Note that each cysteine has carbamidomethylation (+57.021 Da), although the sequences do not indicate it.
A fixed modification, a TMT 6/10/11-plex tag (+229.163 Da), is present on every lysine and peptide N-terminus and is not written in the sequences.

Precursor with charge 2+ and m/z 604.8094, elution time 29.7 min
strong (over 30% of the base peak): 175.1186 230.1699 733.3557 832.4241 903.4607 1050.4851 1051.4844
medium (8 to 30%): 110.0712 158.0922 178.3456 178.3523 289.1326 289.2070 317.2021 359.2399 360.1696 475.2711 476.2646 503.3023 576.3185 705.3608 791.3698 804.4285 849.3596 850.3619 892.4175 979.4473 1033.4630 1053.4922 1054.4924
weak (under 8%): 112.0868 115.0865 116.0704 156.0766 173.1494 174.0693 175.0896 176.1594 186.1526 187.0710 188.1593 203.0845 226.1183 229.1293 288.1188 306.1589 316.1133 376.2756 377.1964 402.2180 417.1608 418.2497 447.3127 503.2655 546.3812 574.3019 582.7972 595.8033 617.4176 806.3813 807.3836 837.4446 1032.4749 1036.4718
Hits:
1) STGEEVAMR (confidence 99%)
Mods: only the fixed ones
Elemental formula: C46[13C]4H86N13[15N]O18S
Measured neutral mass: 1207.604 Da
Specificity: one end was not made by the enzyme
Order not fixed by the main ion series: none
Annotated peaks:
- y_1, 175.1186
- y_2, 306.1589
- y_3, 377.1964
- y_4, 476.2646
- y_7, 791.3698
- y_8, 892.4175
- b_1, 317.2021
- b_2, 418.2497
- b_3, 475.2711
- b_5, 733.3557
- b_6, 832.4241
- b_7, 903.4607
- y_1-NH3, 158.0922
- y_2-NH3, 289.1326
- y_3-NH3, 360.1696
- a_1, 289.2070
- a_5, 705.3608
- a_6, 804.4285
- parent-H2O^2, 595.8033
- AM-CO internal, 175.0896
- GE internal, 187.0710
- AM internal, 203.0845
- TGE internal, 288.1188
- GEE internal, 316.1133
- TGEE internal, 417.1608
- imm R-NH3, 112.0868
- tag ion, 230.1699

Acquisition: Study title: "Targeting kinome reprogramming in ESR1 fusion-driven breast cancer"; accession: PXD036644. Species listed for the study: Homo sapiens and Mus musculus. Sample details: material: patient-derived xenograft tumor; clinical group: ER-positive breast cancer; fraction: 05. The protease used was trypsin. Spectra were acquired by HCD fragmentation; the instrument was LTQ Orbitrap.